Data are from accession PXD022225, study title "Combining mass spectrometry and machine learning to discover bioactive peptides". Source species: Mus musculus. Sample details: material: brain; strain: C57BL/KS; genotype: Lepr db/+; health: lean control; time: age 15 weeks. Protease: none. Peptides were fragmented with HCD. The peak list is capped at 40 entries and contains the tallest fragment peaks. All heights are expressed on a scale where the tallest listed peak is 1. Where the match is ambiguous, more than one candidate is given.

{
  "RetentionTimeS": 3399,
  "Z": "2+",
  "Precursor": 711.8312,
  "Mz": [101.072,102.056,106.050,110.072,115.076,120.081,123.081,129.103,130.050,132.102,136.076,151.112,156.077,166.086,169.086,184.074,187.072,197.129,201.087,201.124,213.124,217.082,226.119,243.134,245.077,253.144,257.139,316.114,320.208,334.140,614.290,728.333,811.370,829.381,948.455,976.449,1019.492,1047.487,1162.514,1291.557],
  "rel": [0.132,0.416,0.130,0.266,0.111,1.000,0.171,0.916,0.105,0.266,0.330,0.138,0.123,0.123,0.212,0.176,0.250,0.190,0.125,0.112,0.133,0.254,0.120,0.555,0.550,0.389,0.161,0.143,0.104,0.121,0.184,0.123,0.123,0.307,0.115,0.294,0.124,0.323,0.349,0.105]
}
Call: ADRGVDNTFADEL
Confidence in the match: 99%
Monoisotopic mass: 1421.6423 Da; Precursor mass error: +3.9 ppm; Matched intensity: 49%; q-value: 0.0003; From protein: Complement component 1 Q subcomponent-binding protein, mitochondrial (C1qbp, O35658); Taxon: Mus musculus; Neutral mass: 1421.648 Da; Residues the ladder does not order: A1-D2, R3-D6
Ion assignments:
- 102.056: immonium E
- 120.081: immonium F
- 132.102: y1
- 187.072: b2
- 243.134: y2-H2O
- 316.114: internal ADE
- 334.140: internal FAD
- 614.290: b6
- 728.333: b7
- 811.370: b8-H2O
- 829.381: b8
- 948.455: a9
- 976.449: b9
- 1019.492: a10
- 1047.487: b10
- 1162.514: b11
- 1291.557: b12